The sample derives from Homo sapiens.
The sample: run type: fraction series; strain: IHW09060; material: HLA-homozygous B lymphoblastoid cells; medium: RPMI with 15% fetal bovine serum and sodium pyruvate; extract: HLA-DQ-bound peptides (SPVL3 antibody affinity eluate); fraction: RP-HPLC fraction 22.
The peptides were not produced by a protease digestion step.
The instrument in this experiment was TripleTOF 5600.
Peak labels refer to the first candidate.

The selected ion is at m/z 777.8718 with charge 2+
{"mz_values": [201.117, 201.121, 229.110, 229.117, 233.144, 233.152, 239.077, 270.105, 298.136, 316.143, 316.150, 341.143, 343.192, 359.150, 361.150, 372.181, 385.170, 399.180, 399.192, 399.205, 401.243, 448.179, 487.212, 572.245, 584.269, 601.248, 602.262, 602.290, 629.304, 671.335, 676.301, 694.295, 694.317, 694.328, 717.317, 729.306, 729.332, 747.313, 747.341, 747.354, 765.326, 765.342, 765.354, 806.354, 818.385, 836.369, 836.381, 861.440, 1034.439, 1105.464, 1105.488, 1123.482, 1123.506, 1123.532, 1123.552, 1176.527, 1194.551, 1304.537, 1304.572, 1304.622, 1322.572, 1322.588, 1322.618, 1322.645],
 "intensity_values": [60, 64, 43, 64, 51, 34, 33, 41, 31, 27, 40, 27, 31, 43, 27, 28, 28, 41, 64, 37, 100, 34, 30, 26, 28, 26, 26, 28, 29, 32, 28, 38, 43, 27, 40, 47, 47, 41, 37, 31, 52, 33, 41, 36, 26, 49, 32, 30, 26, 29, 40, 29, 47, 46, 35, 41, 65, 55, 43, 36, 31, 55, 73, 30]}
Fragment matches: 233.152 -> y2 +LT | 694.317 -> y6 | 765.342 -> y7 +A | 1322.618 -> y13 | 861.440 -> b9 | 1194.551 -> b12 +TCE | 1322.572 -> b13 +Q | 343.192 -> y3-H2O | 676.301 -> y6-H2O | 747.341 -> y7-H2O | 1304.622 -> y13-H2O | 487.212 -> b5-H2O | 1176.527 -> b12-H2O | 1304.572 -> b13-H2O
Likeliest peptide: MTANSVSVATCEQLT - 0.90
Mods: none
Calculated mass: 1553.7065 Da
Matched intensity: 22%
Backbone bonds with an ion: 5 of 14
From protein: Serine protease FAM111B (FAM111B, Q6SJ93)
Precursor neutral mass: 1553.729 Da